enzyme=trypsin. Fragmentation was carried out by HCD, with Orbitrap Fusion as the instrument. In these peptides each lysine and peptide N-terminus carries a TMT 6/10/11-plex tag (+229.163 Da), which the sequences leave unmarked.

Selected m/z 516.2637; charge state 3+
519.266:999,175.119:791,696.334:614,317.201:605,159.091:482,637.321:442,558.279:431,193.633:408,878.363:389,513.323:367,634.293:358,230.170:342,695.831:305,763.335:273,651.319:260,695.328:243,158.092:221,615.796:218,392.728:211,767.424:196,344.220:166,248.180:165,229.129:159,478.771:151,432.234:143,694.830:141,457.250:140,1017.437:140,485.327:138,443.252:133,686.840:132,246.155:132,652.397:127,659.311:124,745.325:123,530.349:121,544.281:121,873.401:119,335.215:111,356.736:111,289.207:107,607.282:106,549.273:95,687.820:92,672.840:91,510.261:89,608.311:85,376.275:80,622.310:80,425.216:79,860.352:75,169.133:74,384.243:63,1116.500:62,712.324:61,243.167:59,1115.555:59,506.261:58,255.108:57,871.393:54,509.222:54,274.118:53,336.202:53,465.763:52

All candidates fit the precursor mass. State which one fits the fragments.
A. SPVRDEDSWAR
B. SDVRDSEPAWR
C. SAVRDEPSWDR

A = SPVRDEDSWAR. Count of matched b and y ions: 17 for A, 7 for B and 4 for C.

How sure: 99%
What each peak is: 158.092 [y1-NH3], 159.091 [imm W], 175.119 [y1], 229.129 [y2-NH3], 230.170 [cleaved tag], 246.155 [y2], 274.118 [int. SW], 289.207 [a1], 317.201 [b1], 335.215 [b4++], 392.728 [b5++], 432.234 [y3], 457.250 [b6++], 485.327 [a3], 509.222 [y8-NH3++], 510.261 [p-H2O+++], 513.323 [b3], 519.266 [y4], 549.273 [b8-H2O++], 558.279 [b8++], 607.282 [y10-NH3++], 615.796 [y10++], 634.293 [y5], 651.319 [b9++], 652.397 [b4-NH3], 686.840 [b10++], 712.324 [int. PVRDED], 745.325 [y6-H2O], 763.335 [y6], 767.424 [b5-NH3], 860.352 [y7-H2O], 878.363 [y7], 1017.437 [y8-NH3], 1115.555 [b8], 1116.500 [y9-NH3]